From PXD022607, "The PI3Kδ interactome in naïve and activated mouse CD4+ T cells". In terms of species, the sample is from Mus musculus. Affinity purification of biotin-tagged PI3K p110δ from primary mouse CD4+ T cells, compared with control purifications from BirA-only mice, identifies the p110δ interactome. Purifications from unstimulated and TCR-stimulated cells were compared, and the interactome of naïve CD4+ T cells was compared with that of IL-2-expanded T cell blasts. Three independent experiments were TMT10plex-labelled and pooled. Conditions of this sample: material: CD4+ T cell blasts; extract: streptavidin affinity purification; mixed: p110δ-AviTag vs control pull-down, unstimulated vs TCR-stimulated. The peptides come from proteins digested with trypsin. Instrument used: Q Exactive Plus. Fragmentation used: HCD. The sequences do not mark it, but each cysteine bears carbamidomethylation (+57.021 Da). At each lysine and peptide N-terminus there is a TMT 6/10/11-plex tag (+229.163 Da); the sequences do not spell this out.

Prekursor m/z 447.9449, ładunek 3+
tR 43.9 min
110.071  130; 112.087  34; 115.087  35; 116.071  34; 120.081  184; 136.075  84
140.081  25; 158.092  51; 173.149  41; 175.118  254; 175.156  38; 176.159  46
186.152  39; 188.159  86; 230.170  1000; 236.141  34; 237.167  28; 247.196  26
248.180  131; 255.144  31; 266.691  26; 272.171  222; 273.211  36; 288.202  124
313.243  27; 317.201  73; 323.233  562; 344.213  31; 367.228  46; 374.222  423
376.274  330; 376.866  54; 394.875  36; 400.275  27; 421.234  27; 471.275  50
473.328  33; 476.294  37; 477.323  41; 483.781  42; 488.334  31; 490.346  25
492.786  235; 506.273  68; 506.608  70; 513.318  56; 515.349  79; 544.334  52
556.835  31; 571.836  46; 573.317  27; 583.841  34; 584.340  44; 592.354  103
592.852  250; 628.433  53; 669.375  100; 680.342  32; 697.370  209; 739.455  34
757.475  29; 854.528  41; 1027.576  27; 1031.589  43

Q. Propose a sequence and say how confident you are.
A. SGPPELRK
ID confidence: 0.99

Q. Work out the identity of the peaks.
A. y1 376.274; y2++ 266.691; y3++ 323.233; y7++ 513.318; b1 317.201; b2 374.222; b3 471.275; b5 697.370; b7++ 483.781; y2-NH3 515.349; y3-NH3 628.433; y4-NH3 757.475; y5-NH3 854.528; y6-NH3++ 476.294; a5 669.375; Imm-R-NH3 112.087; whole tag 230.170

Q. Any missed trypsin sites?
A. Count: 1. Location: after R7.

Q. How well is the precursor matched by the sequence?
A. The expected m/z is 447.9467, making the error -4.0 ppm.

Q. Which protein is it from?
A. Chromosome alignment-maintaining phosphoprotein 1 (Champ1, Q8K327), residues 381 to 388.